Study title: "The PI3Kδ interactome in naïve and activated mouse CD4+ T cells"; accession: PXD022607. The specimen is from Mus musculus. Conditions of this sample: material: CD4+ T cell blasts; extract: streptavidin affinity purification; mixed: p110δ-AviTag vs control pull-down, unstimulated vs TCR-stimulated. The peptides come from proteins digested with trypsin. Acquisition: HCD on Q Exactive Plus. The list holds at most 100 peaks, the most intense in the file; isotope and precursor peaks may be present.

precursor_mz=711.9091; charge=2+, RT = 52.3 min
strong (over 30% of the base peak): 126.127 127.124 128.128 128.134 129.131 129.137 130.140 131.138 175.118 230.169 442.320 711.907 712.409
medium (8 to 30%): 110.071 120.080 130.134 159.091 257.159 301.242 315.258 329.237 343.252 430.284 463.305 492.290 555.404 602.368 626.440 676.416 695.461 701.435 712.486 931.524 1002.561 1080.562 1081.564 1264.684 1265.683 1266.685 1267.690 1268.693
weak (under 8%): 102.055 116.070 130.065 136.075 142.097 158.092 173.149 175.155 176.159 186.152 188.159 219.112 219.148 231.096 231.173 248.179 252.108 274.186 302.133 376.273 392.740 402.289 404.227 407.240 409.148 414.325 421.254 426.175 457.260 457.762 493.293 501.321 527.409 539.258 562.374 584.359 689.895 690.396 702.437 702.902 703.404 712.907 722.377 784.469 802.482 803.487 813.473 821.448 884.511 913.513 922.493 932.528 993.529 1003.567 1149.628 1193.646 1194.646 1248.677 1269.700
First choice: [TMT6plex]-LSATVTEAFVR
Confidence: 99%
Formula: C61[13C]4H108N15[15N]O19
Theoretical neutral mass: 1421.8081 Da
Explained intensity: 70%
Organism: Mus musculus
Observed mass: 1421.804 Da
Fragment ions: 102.055 -> immonium E, 120.080 -> immonium F, 126.127 -> tag reporter, 127.124 -> tag reporter, 128.128 -> tag reporter, 128.134 -> tag reporter, 129.131 -> tag reporter, 129.137 -> tag reporter, 130.134 -> tag reporter, 130.140 -> tag reporter, 131.138 -> tag reporter, 158.092 -> y(1)-17, 175.118 -> y(1), 230.169 -> tag ion, 231.173 -> tag ion 13C, 257.159 -> y(2)-17, 274.186 -> y(2), 302.133 -> int TEA, 315.258 -> a(1), 343.252 -> b(1), 402.289 -> a(2), 404.227 -> y(3)-17, 421.254 -> y(3), 430.284 -> b(2), 492.290 -> y(4), 493.293 -> y(4) 13C, 501.321 -> b(3), 584.359 -> b(4)-18, 602.368 -> b(4), 701.435 -> b(5), 702.437 -> b(5) 13C, 702.902 -> prec-18^2, 703.404 -> prec-18^2 13C, 711.907 -> prec^2, 712.409 -> prec^2 13C, 712.907 -> prec^2 13C2, 722.377 -> y(6), 784.469 -> b(6)-18, 802.482 -> b(6), 803.487 -> b(6) 13C, 821.448 -> y(7), 913.513 -> b(7)-18, 922.493 -> y(8), 931.524 -> b(7), 932.528 -> b(7) 13C, 993.529 -> y(9), 1002.561 -> b(8), 1003.567 -> b(8) 13C, 1080.562 -> y(10), 1081.564 -> y(10) 13C, 1149.628 -> b(9)